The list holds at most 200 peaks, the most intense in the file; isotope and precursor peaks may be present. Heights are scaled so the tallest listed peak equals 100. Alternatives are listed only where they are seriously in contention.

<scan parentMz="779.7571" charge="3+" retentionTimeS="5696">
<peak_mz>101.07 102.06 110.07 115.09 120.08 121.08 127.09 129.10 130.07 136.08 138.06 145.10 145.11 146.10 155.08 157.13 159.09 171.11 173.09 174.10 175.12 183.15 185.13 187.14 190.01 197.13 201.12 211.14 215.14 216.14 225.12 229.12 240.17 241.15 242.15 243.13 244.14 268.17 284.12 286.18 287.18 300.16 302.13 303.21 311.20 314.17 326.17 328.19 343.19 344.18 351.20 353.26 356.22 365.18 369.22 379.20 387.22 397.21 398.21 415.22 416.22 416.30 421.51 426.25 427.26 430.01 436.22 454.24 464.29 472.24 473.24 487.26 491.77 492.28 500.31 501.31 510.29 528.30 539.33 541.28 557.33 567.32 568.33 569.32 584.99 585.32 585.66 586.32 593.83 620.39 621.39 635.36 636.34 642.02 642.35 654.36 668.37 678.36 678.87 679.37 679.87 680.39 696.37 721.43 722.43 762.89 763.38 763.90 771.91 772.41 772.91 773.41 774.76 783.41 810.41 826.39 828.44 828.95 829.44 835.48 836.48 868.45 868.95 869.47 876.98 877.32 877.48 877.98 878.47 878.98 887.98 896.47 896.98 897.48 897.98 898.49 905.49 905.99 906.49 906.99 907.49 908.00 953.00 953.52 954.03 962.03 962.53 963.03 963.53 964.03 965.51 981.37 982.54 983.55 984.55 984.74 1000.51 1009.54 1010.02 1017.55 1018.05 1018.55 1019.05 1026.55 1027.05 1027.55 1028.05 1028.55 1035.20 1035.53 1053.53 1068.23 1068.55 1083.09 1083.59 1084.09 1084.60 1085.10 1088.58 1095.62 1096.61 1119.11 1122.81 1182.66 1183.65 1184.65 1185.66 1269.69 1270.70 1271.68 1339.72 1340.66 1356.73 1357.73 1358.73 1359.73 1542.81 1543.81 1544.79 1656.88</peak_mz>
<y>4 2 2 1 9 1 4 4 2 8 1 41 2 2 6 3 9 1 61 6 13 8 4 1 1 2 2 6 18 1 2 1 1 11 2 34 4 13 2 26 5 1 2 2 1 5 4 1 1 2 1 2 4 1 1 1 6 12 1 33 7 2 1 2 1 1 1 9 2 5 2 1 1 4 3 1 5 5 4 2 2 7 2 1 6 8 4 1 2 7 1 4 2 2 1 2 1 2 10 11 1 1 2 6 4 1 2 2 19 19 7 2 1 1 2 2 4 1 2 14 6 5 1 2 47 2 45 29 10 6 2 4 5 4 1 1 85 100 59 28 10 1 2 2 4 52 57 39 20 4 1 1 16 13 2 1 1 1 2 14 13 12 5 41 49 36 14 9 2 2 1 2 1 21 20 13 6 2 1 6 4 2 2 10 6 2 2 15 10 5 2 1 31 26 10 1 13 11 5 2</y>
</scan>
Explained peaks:
ion	m/z
y1 +R	175.12
y2 +K	303.21
y3 +L	416.30
y5 +GF	620.39
y6 +T	721.43
y7 +N	835.48
y8 +F	982.54
y8++	491.77
y10 +SL	1182.66
y11 +S	1269.69
y11++	635.36
y12 +S	1356.73
y12++	678.87
y13 +W	1542.81
y13++	771.91
y14++ +L	828.44
y15++ +P	876.98
y16++ +G	905.49
y17++ +L	962.03
y18++ +E	1026.55
y19++ +I	1083.09
b2 +TA	173.09
b3 +I	286.18
b4 +E	415.22
b5 +L	528.30
b6 +G	585.32
y8-NH3	965.51
y15-NH3++	868.45
y16-H2O++	896.47
y16-NH3++	896.98
y17-NH3++	953.52
y18-H2O++	1017.55
b2-H2O	155.08
b3-H2O	268.17
b4-H2O	397.21
b5-H2O	510.29
b6-H2O	567.32
a2	145.10
a4	387.22
a6	557.33
int AI-CO	157.13
int LG	171.11
int PL-CO	183.15
int AI	185.13
int SL	201.12
int PL	211.14
int IE-CO	215.14
int IE-H2O	225.12
int IE	243.13
int ELG	300.16
int AIE	314.17
int IEL	356.22
int AIEL	427.26
imm E	102.06
imm F	120.08
imm W	159.09
imm F M+1	121.08
a2 M+1	146.10
b2 M+1	174.10
int IE-CO M+1	216.14
int IE M+1	244.14
b3 M+1	287.18
b4-H2O M+1	398.21
b4 M+1	416.22
b6-H2O M+1	568.33
b6 M+1	586.32
y5 M+1	621.39
y12++ M+1	679.37
y6 M+1	722.43
y13++ M+1	772.41
y13++ M+2	772.91
y13++ M+3	773.41
y7 M+1	836.48
y15-NH3++ M+1	868.95
y15++ M+1	877.48
y15++ M+2	877.98
y15++ M+3	878.47
y16-NH3++ M+1	897.48
y16-NH3++ M+2	897.98
y16++ M+1	905.99
y16++ M+2	906.49
y16++ M+3	906.99
y17++ M+1	962.53
y17++ M+2	963.03
y17++ M+3	963.53
y8 M+1	983.55
y8 M+2	984.55
y18-H2O++ M+1	1018.05
y18-H2O++ M+2	1018.55
y18-H2O++ M+3	1019.05
y18++ M+1	1027.05
y18++ M+2	1027.55
y18++ M+3	1028.05
y19++ M+1	1083.59
y19++ M+2	1084.09
y19++ M+3	1084.60
y10 M+1	1183.65
y10 M+2	1184.65
y10 M+3	1185.66
y11 M+1	1270.70
y12 M+1	1357.73
y12 M+2	1358.73
y12 M+3	1359.73
y13 M+1	1543.81
Putative peptide: TAIELGPLWSSSLFNTGFLKR, very high
PTMs: none | Calculated mass: 2336.2529 Da | Precursor mass error: -1.5 ppm | Bond coverage: 17 of 20 | Taxon: Homo sapiens

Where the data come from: Sample from Homo sapiens. Experimental condition: strain: Jurkat; extract: K-GG peptide immunoprecipitation; method: SILAC triple labelling (light/medium/heavy), basic reversed-phase fractionation; fraction: basic reversed-phase fraction 6. Digestion: trypsin. Tandem mass spectra were obtained by HCD.